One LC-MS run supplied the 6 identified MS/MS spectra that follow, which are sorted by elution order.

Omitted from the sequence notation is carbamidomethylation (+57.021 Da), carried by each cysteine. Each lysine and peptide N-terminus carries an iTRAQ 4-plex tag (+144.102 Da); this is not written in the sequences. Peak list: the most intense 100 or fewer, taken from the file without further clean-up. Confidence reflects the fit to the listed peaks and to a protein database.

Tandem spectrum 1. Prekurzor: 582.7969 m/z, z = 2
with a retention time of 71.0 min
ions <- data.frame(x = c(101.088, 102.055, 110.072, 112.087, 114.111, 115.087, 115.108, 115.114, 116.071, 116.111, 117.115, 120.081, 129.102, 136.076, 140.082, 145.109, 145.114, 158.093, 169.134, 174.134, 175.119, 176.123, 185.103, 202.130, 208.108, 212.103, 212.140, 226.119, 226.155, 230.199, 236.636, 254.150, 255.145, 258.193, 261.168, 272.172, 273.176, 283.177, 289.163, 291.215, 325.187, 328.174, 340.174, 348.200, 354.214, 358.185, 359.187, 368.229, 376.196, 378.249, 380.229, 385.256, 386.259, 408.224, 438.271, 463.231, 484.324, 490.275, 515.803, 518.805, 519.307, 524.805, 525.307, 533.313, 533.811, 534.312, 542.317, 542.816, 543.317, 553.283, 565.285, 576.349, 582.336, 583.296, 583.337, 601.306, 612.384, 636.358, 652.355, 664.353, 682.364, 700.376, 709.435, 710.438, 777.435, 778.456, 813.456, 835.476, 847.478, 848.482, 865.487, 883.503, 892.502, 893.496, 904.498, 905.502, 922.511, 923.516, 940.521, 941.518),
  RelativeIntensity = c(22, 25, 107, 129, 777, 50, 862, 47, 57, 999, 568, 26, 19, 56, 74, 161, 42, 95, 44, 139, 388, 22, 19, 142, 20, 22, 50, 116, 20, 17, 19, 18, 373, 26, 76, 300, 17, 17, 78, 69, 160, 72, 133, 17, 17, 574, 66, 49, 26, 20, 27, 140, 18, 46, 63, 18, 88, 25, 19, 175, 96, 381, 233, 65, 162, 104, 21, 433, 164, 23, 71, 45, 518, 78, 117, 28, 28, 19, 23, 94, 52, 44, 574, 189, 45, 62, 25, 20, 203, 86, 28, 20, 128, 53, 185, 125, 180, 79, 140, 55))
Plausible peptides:
- GSS(ph)PQVLPR (99%)
Chemical formula: C44[13C]3H82N14[15N]O17P; Explained intensity: 60%; Bond coverage: 8 of 8; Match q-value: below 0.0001
Fragment ions: 112.087 R-NH3 immonium, 114.111 reporter, 115.108 reporter, 115.114 reporter, 116.111 reporter, 117.115 reporter, 145.109 intact tag, 158.093 y1-NH3, 174.134 a1, 175.119 y1, 176.123 y1+i, 202.130 b1, 226.119 internal-PQ, 255.145 y2-NH3, 261.168 a2, 272.172 y2, 273.176 y2+i, 289.163 b2, 325.187 internal-PQV, 358.185 b3-H3PO4, 359.187 b3-H3PO4+i, 368.229 y3-NH3, 385.256 y3, 386.259 y3+i, 438.271 internal-PQVL, 484.324 y4, 533.811 precursor-H3PO4^2, 534.312 precursor-H3PO4^2+i, 612.384 y5, 682.364 b6-H3PO4, 709.435 y6, 710.438 y6+i, 778.456 y7-H3PO4, 865.487 y8-H3PO4, 892.502 b8-H3PO4

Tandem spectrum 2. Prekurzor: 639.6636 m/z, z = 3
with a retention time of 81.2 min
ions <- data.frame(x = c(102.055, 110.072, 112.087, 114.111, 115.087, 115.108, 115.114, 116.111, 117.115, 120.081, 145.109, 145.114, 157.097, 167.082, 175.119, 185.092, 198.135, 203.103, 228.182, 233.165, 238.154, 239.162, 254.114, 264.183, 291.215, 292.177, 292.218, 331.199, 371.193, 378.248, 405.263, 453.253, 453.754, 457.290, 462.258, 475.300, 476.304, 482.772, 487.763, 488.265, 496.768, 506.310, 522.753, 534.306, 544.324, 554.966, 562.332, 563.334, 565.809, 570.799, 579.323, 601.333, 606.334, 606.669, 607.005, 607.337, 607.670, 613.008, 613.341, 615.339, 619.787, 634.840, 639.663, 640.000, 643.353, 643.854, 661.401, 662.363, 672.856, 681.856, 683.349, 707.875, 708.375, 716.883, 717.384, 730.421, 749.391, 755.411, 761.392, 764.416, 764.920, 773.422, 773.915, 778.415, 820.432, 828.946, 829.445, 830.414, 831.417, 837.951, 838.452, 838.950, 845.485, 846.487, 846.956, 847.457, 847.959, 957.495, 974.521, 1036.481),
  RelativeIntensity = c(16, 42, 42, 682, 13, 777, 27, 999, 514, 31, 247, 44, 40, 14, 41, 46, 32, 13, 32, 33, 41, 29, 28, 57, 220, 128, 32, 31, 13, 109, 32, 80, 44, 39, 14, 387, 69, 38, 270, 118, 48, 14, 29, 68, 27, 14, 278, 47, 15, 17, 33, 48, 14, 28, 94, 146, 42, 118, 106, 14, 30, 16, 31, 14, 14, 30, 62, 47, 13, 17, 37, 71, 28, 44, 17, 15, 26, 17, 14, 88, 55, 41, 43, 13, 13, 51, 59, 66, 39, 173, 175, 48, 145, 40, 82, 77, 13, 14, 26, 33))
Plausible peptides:
- FLEQSRS(ph)PSVSPSK (99%)
Chemical formula: C75[13C]6H134N21[15N]2O28P; Explained intensity: 77%; Bond coverage: 12 of 13; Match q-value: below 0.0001
Fragment ions: 102.055 E immonium, 112.087 R-NH3 immonium, 114.111 reporter, 115.108 reporter, 115.114 reporter, 116.111 reporter, 117.115 reporter, 120.081 F immonium, 145.109 intact tag, 157.097 internal-PS-CO, 167.082 internal-PS-H2O, 185.092 internal-PS, 238.154 y3^2, 264.183 a1, 291.215 y1, 292.177 b1, 292.218 y1+i, 371.193 internal-LEQ, 378.248 y2, 405.263 b2, 453.253 b6^2, 453.754 b6^2+i, 457.290 y3-H2O, 475.300 y3, 476.304 y3+i, 487.763 b7-H3PO4^2, 488.265 b7-H3PO4^2+i, 506.310 a3, 534.306 b3, 544.324 y4-H2O, 562.332 y4, 563.334 y4+i, 579.323 y10-H3PO4^2, 607.005 precursor-H3PO4^3, 607.337 precursor-H3PO4^3+i, 607.670 precursor-H3PO4^3+2i, 619.787 b9-H2O^2, 639.663 precursor^3, 640.000 precursor^3+i, 643.353 y11-H3PO4^2, 661.401 y5, 662.363 b4, 672.856 b11-H3PO4^2, 707.875 y12-H3PO4^2, 708.375 y12-H3PO4^2+i, 730.421 y6-H2O, 749.391 b5, 764.416 y13-H3PO4^2, 764.920 y13-H3PO4^2+i, 845.485 y7, 846.487 y7+i, 974.521 b7-H3PO4

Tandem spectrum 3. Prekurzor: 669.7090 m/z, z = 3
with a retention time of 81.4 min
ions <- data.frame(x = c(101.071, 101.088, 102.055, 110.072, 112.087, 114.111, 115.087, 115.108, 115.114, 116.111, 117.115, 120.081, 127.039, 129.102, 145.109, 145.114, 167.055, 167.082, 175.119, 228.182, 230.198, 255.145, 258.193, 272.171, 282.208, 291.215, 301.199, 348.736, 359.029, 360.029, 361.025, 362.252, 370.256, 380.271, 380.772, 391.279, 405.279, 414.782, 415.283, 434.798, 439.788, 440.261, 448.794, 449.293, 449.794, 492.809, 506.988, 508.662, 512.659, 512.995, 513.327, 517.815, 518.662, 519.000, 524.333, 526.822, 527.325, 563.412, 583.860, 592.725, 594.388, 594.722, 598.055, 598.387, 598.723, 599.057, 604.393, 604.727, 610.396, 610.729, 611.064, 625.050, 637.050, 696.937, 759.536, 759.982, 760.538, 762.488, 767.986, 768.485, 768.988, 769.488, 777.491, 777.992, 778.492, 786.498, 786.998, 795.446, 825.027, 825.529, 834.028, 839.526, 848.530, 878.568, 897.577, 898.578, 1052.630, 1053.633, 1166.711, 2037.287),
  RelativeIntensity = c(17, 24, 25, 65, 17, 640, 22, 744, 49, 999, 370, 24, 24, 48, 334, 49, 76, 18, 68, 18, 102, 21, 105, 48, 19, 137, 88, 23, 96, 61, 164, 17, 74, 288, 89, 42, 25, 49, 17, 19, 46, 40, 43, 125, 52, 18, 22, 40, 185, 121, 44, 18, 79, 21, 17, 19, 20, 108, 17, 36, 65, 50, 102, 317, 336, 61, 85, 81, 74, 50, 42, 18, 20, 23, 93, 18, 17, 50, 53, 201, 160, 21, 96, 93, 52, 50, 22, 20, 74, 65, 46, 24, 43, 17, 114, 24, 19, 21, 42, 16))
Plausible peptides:
- LPKS(ph)LSSS(ph)PVKK (95%)
Chemical formula: C73[13C]12H153N19[15N]4O27P2; Explained intensity: 48%; Bond coverage: 4 of 11
Fragment ions: 114.111 reporter, 115.108 reporter, 115.114 reporter, 116.111 reporter, 117.115 reporter, 145.109 intact tag, 230.198 a1, 258.193 b1, 282.208 y2^2, 291.215 y1, 348.736 b4-H3PO4^2, 380.271 y4^2, 380.772 y4^2+i, 405.279 b5-H3PO4^2, 414.782 y5-H3PO4^2, 415.283 y5-H3PO4^2+i, 448.794 b6-H3PO4^2, 563.412 y2, 637.050 precursor-H3PO4^3, 759.536 y4, 760.538 y4+i

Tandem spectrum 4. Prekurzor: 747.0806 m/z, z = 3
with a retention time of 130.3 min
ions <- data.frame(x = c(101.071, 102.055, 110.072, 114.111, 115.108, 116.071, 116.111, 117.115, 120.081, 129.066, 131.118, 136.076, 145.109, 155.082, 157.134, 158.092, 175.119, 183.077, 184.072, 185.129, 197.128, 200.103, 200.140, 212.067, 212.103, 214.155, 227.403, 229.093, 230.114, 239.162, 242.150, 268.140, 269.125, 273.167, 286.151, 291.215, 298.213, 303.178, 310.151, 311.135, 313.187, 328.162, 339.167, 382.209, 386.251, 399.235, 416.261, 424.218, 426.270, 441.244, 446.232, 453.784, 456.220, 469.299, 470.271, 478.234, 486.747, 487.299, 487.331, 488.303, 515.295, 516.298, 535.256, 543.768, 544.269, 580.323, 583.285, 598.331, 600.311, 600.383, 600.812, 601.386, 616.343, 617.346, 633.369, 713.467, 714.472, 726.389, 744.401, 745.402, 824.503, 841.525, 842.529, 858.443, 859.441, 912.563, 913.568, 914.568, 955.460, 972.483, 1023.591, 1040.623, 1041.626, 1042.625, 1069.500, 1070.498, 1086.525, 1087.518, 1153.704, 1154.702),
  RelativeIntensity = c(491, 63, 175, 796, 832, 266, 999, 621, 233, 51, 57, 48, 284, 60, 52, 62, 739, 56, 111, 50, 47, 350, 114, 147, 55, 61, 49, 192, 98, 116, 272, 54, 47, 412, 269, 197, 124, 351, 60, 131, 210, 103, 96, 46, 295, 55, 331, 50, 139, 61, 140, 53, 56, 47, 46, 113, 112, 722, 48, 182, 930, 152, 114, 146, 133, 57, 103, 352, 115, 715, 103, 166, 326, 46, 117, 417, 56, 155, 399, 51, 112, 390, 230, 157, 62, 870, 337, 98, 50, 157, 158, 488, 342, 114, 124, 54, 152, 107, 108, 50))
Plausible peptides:
- QLETQNNNLQAQILALQR (99%)
Chemical formula: C92[13C]3H163N30[15N]O31; Explained intensity: 82%; Bond coverage: 17 of 17; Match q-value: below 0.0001
Fragment ions: 101.071 Q immonium, 102.055 E immonium, 114.111 reporter, 115.108 reporter, 116.111 reporter, 117.115 reporter, 145.109 intact tag, 157.134 internal-LA-CO, 158.092 y1-NH3, 175.119 y1, 185.129 internal-LA, 200.103 internal-QA, 212.103 internal-TQ-H2O, 214.155 internal-LQ-CO, 229.093 internal-NN, 230.114 internal-TQ, 242.150 internal-LQ, 273.167 b1, 286.151 y2-NH3, 298.213 internal-ILA, 303.178 y2, 313.187 internal-LQA, 328.162 internal-QAQ, 386.251 b2, 399.235 y3-NH3, 416.261 y3, 426.270 internal-AQIL, 441.244 internal-LQAQ, 456.220 internal-NNNL, 470.271 y4-NH3, 487.299 y4, 488.303 y4+i, 515.295 b3, 516.298 b3+i, 598.331 b4-H2O, 600.383 y5, 601.386 y5+i, 616.343 b4, 617.346 b4+i, 713.467 y6, 714.472 y6+i, 726.389 b5-H2O, 744.401 b5, 745.402 b5+i, 824.503 y7-NH3, 841.525 y7, 842.529 y7+i, 858.443 b6, 859.441 b6+i, 912.563 y8, 913.568 y8+i, 914.568 y8+2i, 955.460 b7-NH3, 972.483 b7, 1023.591 y9-NH3, 1040.623 y9, 1041.626 y9+i, 1042.625 y9+2i, 1069.500 b8-NH3, 1070.498 b8-NH3+i, 1086.525 b8, 1153.704 y10, 1154.702 y10+i

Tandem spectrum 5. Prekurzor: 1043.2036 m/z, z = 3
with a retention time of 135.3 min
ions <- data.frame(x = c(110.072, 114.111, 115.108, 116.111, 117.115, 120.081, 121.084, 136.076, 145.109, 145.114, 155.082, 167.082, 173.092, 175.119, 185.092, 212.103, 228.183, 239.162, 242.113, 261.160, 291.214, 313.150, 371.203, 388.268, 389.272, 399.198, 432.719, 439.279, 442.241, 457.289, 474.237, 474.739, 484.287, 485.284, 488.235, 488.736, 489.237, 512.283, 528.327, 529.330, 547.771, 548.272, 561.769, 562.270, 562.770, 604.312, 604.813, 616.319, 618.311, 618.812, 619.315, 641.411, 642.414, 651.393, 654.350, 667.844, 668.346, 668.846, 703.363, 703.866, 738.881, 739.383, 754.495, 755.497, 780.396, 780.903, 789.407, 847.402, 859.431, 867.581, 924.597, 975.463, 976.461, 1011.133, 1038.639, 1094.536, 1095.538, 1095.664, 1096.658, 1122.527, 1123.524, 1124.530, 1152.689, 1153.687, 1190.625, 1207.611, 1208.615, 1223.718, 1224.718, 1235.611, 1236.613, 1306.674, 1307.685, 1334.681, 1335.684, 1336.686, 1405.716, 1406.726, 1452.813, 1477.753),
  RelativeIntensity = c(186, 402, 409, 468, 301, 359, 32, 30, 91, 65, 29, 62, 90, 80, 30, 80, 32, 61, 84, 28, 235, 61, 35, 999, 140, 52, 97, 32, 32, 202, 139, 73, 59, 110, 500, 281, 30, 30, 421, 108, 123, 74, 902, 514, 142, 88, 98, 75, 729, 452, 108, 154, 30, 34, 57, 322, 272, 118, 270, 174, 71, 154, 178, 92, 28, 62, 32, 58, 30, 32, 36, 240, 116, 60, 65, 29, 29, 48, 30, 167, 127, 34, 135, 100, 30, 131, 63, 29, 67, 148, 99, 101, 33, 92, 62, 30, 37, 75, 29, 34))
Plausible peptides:
- RGEESSGQFLVAATGTAAGGGGGLILAS(ph)PK (99%)
Chemical formula: C126[13C]6H220N37[15N]2O46P; Explained intensity: 83%; Bond coverage: 12 of 29; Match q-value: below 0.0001
Fragment ions: 114.111 reporter, 115.108 reporter, 116.111 reporter, 117.115 reporter, 120.081 F immonium, 121.084 F immonium+i, 145.109 intact tag, 155.082 internal-AT-H2O, 173.092 internal-AT, 261.160 internal-FL, 291.214 y1, 388.268 y2, 389.272 y2+i, 457.289 y3-H3PO4, 488.235 b8^2, 488.736 b8^2+i, 489.237 b8^2+2i, 528.327 y4-H3PO4, 529.330 y4-H3PO4+i, 561.769 b9^2, 562.270 b9^2+i, 562.770 b9^2+2i, 616.319 b4, 618.311 b10^2, 618.812 b10^2+i, 619.315 b10^2+2i, 641.411 y5-H3PO4, 642.414 y5-H3PO4+i, 667.844 b11^2, 668.346 b11^2+i, 668.846 b11^2+2i, 703.363 b12^2, 703.866 b12^2+i, 738.881 b13^2, 739.383 y5, 754.495 y6-H3PO4, 755.497 y6-H3PO4+i, 780.396 b14-H2O^2, 789.407 b14^2, 847.402 b7, 859.431 b16-H2O^2, 867.581 y7-H3PO4, 924.597 y8-H3PO4, 975.463 b8, 976.461 b8+i, 1038.639 y10-H3PO4, 1094.536 a9, 1095.538 a9+i, 1095.664 y11-H3PO4, 1096.658 y11-H3PO4+i, 1122.527 b9, 1123.524 b9+i, 1124.530 b9+2i, 1152.689 y12-H3PO4, 1153.687 y12-H3PO4+i, 1207.611 a10, 1208.615 a10+i, 1223.718 y13-H3PO4, 1235.611 b10, 1236.613 b10+i, 1334.681 b11, 1335.684 b11+i, 1336.686 b11+2i, 1405.716 b12

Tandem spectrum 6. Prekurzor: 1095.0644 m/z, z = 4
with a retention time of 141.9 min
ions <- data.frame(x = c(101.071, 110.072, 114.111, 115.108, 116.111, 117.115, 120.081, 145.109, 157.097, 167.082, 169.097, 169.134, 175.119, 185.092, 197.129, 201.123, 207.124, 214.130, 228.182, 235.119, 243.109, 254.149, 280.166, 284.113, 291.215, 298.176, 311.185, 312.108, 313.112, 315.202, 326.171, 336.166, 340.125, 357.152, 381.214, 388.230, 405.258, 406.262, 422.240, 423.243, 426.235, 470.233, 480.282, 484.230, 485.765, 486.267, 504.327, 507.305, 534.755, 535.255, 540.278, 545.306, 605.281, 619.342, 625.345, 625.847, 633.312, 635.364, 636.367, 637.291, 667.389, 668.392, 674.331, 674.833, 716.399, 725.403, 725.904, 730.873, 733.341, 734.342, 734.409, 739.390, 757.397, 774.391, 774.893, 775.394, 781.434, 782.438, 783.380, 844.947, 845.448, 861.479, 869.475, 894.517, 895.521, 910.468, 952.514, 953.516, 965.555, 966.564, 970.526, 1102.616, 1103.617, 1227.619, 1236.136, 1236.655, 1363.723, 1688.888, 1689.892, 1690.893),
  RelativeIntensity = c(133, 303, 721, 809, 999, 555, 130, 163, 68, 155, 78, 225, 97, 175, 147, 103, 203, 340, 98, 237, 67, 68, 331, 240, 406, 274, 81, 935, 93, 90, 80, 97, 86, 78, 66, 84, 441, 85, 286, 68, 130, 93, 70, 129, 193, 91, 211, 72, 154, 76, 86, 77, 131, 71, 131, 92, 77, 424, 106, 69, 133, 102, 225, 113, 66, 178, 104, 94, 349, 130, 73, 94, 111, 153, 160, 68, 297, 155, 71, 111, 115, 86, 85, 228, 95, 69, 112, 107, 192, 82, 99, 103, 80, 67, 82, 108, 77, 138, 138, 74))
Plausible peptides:
- S(ph)PPVQPHTPVTISLGTAPSLQNNQPVEFNHAINYVNK (99%)
Chemical formula: C187[13C]6H303N52[15N]2O60P; Explained intensity: 85%; Bond coverage: 15 of 36; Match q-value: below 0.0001
Fragment ions: 101.071 Q immonium, 110.072 H immonium, 114.111 reporter, 115.108 reporter, 116.111 reporter, 117.115 reporter, 120.081 F immonium, 145.109 intact tag, 157.097 internal-PS-CO, 167.082 internal-PS-H2O, 169.097 internal-AP, 169.134 internal-PV-CO, 185.092 internal-PS, 197.129 internal-PV, 201.123 internal-VT, 207.124 internal-PH-CO, 235.119 internal-PH, 243.109 internal-QN, 280.166 internal-TPV-H2O, 284.113 a1, 291.215 y1, 298.176 internal-TPV, 311.185 b2-H3PO4, 312.108 b1, 313.112 b1+i, 326.171 internal-PVE, 336.166 internal-PHT, 357.152 internal-QNN, 388.230 y2-NH3, 405.258 y2, 406.262 y2+i, 422.240 internal-PPVQ, 423.243 internal-PPVQ+i, 426.235 internal-PSLQ, 470.233 internal-LQNN, 484.230 b7^2, 485.765 b8-H3PO4^2, 486.267 b8-H3PO4^2+i, 504.327 y3, 507.305 b4-H3PO4, 534.755 b8^2, 535.255 b8^2+i, 540.278 internal-PSLQN, 605.281 b4, 635.364 b5-H3PO4, 636.367 b5-H3PO4+i, 667.389 y4, 668.392 y4+i, 674.331 b11-H2O^2, 674.833 b11-H2O^2+i, 730.873 b12-H2O^2, 733.341 b5, 734.342 b5+i, 734.409 b13-H3PO4^2, 774.391 b13-H2O^2, 774.893 b13-H2O^2+i, 775.394 b13-H2O^2+2i, 781.434 y5, 782.438 y5+i, 844.947 y13^2, 845.448 y13^2+i, 869.475 b7-H3PO4, 894.517 y6, 895.521 y6+i, 910.468 b16-NH3^2, 965.555 y7, 966.564 y7+i, 970.526 b8-H3PO4, 1102.616 y8, 1103.617 y8+i, 1363.723 y10, 1688.888 y13, 1689.892 y13+i, 1690.893 y13+2i

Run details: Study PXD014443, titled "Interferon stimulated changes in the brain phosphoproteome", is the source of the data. Sample origin: Mus musculus. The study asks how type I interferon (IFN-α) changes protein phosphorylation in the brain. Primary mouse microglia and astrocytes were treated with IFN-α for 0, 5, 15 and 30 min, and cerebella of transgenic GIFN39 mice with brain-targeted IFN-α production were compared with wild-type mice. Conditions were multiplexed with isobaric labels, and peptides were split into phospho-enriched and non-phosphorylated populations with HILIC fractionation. Sample details: material: primary astrocytes; extract: singly phosphorylated peptides; fraction: 2. Digestion: trypsin. Spectrometer: Q Exactive.